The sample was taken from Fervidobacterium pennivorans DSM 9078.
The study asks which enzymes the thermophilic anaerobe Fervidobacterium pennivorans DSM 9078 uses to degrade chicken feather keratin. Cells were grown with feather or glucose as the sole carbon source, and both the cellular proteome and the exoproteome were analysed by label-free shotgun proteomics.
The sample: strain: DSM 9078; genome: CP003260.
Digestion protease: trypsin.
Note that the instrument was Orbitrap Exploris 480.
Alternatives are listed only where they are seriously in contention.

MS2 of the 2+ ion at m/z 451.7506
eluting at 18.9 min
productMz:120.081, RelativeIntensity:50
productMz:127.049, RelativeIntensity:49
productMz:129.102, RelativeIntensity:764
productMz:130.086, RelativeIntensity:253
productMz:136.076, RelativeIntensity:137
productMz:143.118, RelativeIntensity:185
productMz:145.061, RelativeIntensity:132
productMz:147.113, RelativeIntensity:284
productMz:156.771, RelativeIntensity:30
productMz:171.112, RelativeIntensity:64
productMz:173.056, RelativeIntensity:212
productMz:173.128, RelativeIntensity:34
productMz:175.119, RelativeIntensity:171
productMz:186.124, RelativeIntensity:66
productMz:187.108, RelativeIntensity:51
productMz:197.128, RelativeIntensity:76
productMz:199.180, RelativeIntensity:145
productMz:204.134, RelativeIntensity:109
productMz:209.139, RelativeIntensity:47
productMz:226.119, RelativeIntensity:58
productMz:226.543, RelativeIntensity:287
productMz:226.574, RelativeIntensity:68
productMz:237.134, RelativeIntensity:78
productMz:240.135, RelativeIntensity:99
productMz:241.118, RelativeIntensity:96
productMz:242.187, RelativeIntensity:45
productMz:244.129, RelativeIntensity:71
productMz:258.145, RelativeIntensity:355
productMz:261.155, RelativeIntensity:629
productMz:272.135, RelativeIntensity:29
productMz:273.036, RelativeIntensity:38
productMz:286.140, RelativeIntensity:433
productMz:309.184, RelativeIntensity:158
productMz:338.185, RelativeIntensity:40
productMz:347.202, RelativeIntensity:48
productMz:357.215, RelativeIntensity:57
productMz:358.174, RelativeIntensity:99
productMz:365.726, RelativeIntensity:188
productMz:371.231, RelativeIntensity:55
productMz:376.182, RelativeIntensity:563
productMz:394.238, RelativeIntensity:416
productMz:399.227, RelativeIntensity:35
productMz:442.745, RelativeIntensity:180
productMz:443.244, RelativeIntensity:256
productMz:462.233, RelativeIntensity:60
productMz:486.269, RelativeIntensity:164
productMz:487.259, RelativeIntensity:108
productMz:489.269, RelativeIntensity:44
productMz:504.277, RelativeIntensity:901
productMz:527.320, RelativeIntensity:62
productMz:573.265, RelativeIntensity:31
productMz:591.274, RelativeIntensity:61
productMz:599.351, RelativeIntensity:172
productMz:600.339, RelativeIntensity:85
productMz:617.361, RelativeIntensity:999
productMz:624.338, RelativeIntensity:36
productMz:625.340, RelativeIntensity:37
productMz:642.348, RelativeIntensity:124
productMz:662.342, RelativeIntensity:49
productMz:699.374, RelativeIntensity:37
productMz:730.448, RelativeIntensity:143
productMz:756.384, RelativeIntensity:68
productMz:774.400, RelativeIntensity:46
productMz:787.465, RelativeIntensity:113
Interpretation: N[Deamidated]GLIKDGGK - very strong, 99%
Calculated monoisotopic mass: 901.4869 Da
Explained intensity: 81%
Cleavages seen: 8 of 8
Precursor neutral mass: 901.487 Da
Fragment annotation:
- y1, 147.11
- y2, 204.13
- y3, 261.16
- y4, 376.18
- y5, 504.28
- y6, 617.36
- y6^2, 309.18
- y7, 730.45
- y7^2, 365.73
- y8, 787.47
- y8^2, 394.24
- b2, 173.06
- b3, 286.14
- b4, 399.23
- b5, 527.32
- b6, 642.35
- b7, 699.37
- b8, 756.38
- y1-H2O, 129.10
- y1-NH3, 130.09
- y2-H2O, 186.12
- y2-NH3, 187.11
- y3-NH3, 244.13
- y4-H2O, 358.17
- y5-H2O, 486.27
- y6-H2O, 599.35
- y6-NH3, 600.34
- y7-NH3^2, 357.22
- b6-H2O, 624.34
- a2, 145.06
- a3, 258.15
- a4, 371.23
- precursor-H2O^2, 442.75
- precursor-NH3^2, 443.24
- internal GL-CO, 143.12
- internal GL, 171.11
- internal IK, 242.19